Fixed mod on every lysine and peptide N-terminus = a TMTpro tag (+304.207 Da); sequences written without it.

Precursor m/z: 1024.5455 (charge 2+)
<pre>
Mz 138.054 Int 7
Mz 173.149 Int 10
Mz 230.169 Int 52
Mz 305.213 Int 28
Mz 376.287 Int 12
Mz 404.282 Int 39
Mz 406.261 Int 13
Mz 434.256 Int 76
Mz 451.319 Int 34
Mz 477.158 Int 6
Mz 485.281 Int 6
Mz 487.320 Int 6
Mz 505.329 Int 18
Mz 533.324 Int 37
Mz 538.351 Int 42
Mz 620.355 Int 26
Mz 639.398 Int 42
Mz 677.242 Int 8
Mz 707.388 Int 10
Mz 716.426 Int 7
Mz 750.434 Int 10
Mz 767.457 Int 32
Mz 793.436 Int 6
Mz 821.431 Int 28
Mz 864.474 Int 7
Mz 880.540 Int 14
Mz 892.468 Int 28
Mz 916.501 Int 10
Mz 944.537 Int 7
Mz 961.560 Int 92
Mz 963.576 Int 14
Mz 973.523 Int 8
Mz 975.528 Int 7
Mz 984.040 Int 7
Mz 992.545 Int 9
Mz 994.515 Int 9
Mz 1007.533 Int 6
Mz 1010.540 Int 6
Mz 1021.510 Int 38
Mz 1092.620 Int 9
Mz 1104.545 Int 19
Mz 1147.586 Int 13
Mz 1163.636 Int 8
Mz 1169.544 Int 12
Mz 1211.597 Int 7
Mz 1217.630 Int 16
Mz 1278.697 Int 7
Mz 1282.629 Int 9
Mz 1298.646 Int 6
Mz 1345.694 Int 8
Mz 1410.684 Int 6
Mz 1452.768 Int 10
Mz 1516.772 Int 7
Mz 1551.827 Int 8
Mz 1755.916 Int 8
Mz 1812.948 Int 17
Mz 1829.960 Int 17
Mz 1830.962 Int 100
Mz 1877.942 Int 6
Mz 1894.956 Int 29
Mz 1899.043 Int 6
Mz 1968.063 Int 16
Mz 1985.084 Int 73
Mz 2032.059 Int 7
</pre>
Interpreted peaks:
451.32,y1 +K
538.35,y2 +S
639.40,y3 +T
767.46,y4 +Q
880.54,y5 +I
434.26,b1 +E
533.32,b2 +V
620.36,b3 +S
707.39,b4 +S
821.43,b5 +N
892.47,b6 +A
1021.51,b7 +E
750.43,y4-NH3
963.58,y6-CH4SO
1010.54,y6-NH3
1092.62,y7-CH4SO
1104.55,b8-CH4SO
1217.63,b9-CH4SO
1345.69,b10-CH4SO
406.26,a1
505.33,a2
793.44,a5
864.47,a6
992.55,precursor-CH4SO(2+)
305.21,tag ion
Putative IDs: {"EVSSNAEM(ox)IQTSK": "99%"}
Chemical formula: C73[13C]14H148N18[15N]4O31S; Calculated mass: 2047.0753 Da; Mass error: +0.6 ppm; Matched intensity: 46%; Source protein: Keratin, type I cytoskeletal 13 (Krt13, P08730); Protein's organism: Mus musculus; Residues whose order the peaks leave open: none

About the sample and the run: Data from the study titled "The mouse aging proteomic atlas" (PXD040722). Taxonomy: Mus musculus. Experimental condition: strain: C57BL/6J; genotype: wild type; mixed in run: ages 6, 15, 24 and 30 months. Cleavage enzyme: trypsin. Spectrometer: Orbitrap Fusion Lumos.